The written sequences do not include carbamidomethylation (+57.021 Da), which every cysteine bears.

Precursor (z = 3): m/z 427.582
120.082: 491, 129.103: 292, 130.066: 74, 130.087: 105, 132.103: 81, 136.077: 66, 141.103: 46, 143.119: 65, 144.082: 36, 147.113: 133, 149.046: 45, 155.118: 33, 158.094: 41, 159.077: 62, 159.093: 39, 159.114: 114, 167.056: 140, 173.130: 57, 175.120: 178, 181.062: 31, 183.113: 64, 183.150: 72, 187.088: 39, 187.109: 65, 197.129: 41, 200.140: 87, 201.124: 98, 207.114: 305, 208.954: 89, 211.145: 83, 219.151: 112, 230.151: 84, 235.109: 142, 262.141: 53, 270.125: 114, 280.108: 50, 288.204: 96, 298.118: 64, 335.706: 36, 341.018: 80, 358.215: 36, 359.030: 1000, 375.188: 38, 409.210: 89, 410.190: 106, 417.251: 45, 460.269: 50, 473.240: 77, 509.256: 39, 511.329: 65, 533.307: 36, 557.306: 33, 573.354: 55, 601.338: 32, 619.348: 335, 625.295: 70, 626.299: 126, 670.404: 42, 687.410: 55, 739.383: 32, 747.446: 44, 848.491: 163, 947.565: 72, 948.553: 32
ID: VSFVTKPLFDK
Match confidence: 99%
Next best: -
Mods: none; Calculated monoisotopic mass: 1279.7176 Da; Bond coverage: 8 of 10; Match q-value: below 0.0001
Explained peaks:
immonium F	120.082
y5	619.348
y1-H2O	129.103
y7	848.491
y1	147.113
a2	159.114
y1-NH3	130.087
y3	409.210
PLFD internal	473.240
y8	947.565
b2	187.109
y2	262.141
y6	747.446
PLF internal	358.215
y5-H2O	601.338

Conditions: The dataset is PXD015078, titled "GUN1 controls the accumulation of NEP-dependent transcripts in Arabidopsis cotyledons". Sample: Arabidopsis thaliana. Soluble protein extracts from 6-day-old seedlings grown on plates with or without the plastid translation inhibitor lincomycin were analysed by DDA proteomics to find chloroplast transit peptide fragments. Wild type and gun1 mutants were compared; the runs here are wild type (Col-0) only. Sample details: strain: Col-0; genotype: wild type; material: seedlings (cotyledons); treatment: none (no lincomycin); time: 6 days after sowing; extract: soluble protein fraction. Proteins were subjected to digestion with trypsin. Recorded on Q Exactive.